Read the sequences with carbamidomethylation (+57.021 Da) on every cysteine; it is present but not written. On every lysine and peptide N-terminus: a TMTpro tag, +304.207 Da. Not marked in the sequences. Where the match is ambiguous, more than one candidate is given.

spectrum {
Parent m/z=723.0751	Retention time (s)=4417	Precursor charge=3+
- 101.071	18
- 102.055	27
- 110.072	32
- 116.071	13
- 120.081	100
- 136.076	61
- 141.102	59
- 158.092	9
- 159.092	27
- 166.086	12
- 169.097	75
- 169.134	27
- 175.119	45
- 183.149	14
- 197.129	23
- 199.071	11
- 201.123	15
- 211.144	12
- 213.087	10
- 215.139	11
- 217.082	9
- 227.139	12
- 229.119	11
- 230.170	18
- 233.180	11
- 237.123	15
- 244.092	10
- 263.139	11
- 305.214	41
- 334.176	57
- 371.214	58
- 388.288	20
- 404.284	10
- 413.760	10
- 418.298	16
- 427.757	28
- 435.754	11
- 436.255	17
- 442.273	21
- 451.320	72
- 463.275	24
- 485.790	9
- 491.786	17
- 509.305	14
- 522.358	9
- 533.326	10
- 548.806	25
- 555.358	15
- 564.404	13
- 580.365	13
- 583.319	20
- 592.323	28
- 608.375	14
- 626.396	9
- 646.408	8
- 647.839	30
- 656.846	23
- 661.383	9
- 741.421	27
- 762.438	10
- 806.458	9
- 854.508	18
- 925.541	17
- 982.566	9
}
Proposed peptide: HIADLAGNSEVILPVPAF (confidence 0.99)
Mods: only the fixed ones
Formula: C94[13C]7H160N22[15N]2O28
Bond coverage: 13 of 17
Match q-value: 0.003
Protein: Alpha-enolase (ENO1, P06733)
Location: 133-150
Taxon: Homo sapiens
Measured neutral mass: 2166.203 Da
Termini: one end was not made by the enzyme
Order not fixed by the main ion series: V11-V15
Explained peaks:
166.086 → y(1)
237.123 → y(2)
334.176 → y(3)
442.273 → b(1)
555.358 → b(2)
626.396 → b(3)
741.421 → b(4)
371.214 → b(4)++
854.508 → b(5)
427.757 → b(5)++
925.541 → b(6)
463.275 → b(6)++
982.566 → b(7)
491.786 → b(7)++
548.806 → b(8)++
592.323 → b(9)++
656.846 → b(10)++
583.319 → b(9)-H2O++
647.839 → b(10)-H2O++
141.102 → int(PA-CO)
169.097 → int(PA)
169.134 → int(PV-CO)
183.149 → int(LP-CO)
197.129 → int(PV)
199.071 → int(SE-H2O)
201.123 → int(DL-CO)
211.144 → int(LP)
217.082 → int(SE)
229.119 → int(DL)
102.055 → imm. E
110.072 → imm. H
120.081 → imm. F
305.214 → intact tag

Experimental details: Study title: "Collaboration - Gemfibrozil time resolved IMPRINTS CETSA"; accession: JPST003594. Species: Homo sapiens. Sample details: strain: PC3; fraction: 12. The protease used was trypsin. The peptide ions were fragmented by HCD; the mass spectrometer was Q Exactive.